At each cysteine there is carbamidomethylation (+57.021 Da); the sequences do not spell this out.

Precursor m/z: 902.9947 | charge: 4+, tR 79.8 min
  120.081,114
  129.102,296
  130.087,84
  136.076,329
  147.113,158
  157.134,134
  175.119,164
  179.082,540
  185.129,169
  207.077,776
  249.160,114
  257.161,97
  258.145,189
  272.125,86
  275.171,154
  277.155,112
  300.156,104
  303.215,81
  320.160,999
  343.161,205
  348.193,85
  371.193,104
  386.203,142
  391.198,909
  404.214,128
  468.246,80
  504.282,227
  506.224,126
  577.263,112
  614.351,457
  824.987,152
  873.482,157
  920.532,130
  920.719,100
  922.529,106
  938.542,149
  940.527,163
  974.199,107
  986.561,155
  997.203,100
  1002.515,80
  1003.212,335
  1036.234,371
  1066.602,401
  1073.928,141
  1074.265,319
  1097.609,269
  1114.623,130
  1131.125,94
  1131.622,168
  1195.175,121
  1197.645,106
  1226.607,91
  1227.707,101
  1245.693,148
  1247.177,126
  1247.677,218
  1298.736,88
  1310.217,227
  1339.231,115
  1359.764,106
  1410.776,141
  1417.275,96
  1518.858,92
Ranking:
* (ac)-YIAIVSTTVETKEPEKEIRPALELLEPIEQK: 99%
Formula: C163H270N38O53
Monoisotopic mass: 3607.9600 Da
Precursor error: -2.9 ppm
Bonds covered: 16 of 30
Measured neutral mass: 3607.950 Da
Stretches of unproven order: Y1-I2, T8-V9, P14-E17, I18-E26, P27-I28
Fragment assignments: 129.102 y1-H2O | 130.087 y1-NH3 | 136.076 imm Y | 147.113 y1 | 257.161 y2-H2O | 258.145 y2-NH3 | 275.171 y2 | 371.193 internal IEQ | 386.203 y3-H2O | 404.214 y3 | 468.246 internal PIEQ | 614.351 y5 | 824.987 y14 2+ | 940.527 y24 3+ | 974.199 y25 3+ | 1003.212 y26 3+ | 1036.234 y27 3+ | 1066.602 y18 2+ | 1073.928 y28 3+ | 1074.265 y28 3+ isotope | 1097.609 y29 3+ | 1131.125 y19 2+ | 1131.622 y19 2+ isotope | 1195.175 y20 2+ | 1245.693 y21 2+ | 1247.177 b22-H2O 2+ | 1247.677 b22-NH3 2+ | 1310.217 y22 2+ | 1518.858 y13-NH3

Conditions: The analysed material came from Homo sapiens. Sample conditions: clinical group: histologically normal; time: adult; material: natural killer cells; extract: basic reversed-phase peptide fractionation; method: basic reversed-phase fractionation, LTQ Orbitrap Elite; fraction: 16. Protein digestion was performed with trypsin. The fragmentation method was HCD.